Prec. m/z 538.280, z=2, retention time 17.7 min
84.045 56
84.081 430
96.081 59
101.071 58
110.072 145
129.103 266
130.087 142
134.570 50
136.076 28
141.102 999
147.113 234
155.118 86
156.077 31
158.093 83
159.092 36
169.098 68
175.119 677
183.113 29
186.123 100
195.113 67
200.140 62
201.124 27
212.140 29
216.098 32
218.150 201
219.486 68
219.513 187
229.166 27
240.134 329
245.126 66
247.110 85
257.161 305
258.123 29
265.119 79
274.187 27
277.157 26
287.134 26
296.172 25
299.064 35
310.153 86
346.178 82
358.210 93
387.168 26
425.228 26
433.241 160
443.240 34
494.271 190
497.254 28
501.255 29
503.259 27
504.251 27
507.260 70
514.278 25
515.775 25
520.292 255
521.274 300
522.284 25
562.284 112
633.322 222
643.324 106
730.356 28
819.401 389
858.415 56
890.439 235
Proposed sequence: K[Carbamidomethyl]AWAESQAK (75%) / [Carbamidomethyl]-KAWAESQAK (15%)
Protein: Reduction of Rh1, isoform A (roh, Q0E8X7) | Species: Drosophila melanogaster | Measured neutral mass: 1074.545 Da
Peak annotations, assuming the first: 84.045 (E-H2O immonium), 84.081 (K-NH3 immonium), 101.071 (Q immonium), 129.103 (y1-H2O), 130.087 (y1-NH3), 147.113 (y1), 159.092 (W immonium), 200.140 (y2-H2O), 201.124 (y2-NH3), 218.150 (y2), 229.166 (a2), 240.134 (b2-NH3), 257.161 (b2), 287.134 (int SQA), 387.168 (int WAE), 425.228 (b3-H2O), 433.241 (y4), 443.240 (b3), 497.254 (b4-NH3), 514.278 (b4), 562.284 (y5), 633.322 (y6), 643.324 (b5), 730.356 (b6), 819.401 (y7), 858.415 (b7), 890.439 (y8)

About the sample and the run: The material is from Drosophila melanogaster. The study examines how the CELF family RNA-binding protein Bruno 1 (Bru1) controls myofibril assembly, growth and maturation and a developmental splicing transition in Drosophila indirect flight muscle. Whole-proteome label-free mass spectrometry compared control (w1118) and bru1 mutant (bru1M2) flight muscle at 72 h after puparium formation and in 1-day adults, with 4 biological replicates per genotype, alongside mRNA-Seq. The sample: material: flight muscle. Proteins were digested with trypsin. Fragmentation: HCD; instrument: Q Exactive HF.